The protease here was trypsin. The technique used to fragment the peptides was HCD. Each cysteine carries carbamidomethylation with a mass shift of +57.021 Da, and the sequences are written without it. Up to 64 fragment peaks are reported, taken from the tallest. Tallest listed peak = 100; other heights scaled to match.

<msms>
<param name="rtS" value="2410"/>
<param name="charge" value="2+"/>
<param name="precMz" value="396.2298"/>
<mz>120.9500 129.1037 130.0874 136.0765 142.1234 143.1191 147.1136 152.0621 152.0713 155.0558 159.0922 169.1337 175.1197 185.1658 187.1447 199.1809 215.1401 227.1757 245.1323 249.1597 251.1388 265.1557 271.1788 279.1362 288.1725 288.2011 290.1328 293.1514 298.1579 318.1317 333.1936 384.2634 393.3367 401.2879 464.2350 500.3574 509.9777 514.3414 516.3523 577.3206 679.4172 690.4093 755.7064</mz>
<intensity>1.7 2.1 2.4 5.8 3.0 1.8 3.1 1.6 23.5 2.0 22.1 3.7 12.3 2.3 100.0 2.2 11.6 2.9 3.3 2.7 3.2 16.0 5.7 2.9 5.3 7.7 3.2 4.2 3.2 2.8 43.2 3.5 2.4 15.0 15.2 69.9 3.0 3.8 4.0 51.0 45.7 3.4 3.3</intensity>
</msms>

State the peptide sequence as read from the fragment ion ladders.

The precursor appears at m/z 396.2298 with charge 2+; its neutral mass is 790.445 Da.

From the C-terminus, the y series, with water plus one proton (19.018) as its origin:
y1 147.1136: +128.0958 = K
y2 333.1936: +186.0800 = W
y3 464.2350: +131.0414 = M
y4 577.3206: +113.0856 = L/I
y5 690.4093: +113.0887 = L/I
Subtract the last y ion from the whole peptide (MH+): 101.04 = T

The match is TIIMWK (calculated mass 790.441 Da). Telling L from I takes more than these masses.

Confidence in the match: firm
Annotated peaks:
129.1037: y1-H2O
130.0874: y1-NH3
147.1136: y1
159.0922: imm(W)
187.1447: a2
199.1809: II-CO internal
215.1401: b2
227.1757: II internal
245.1323: IM internal
333.1936: y2
464.2350: y3
577.3206: y4
690.4093: y5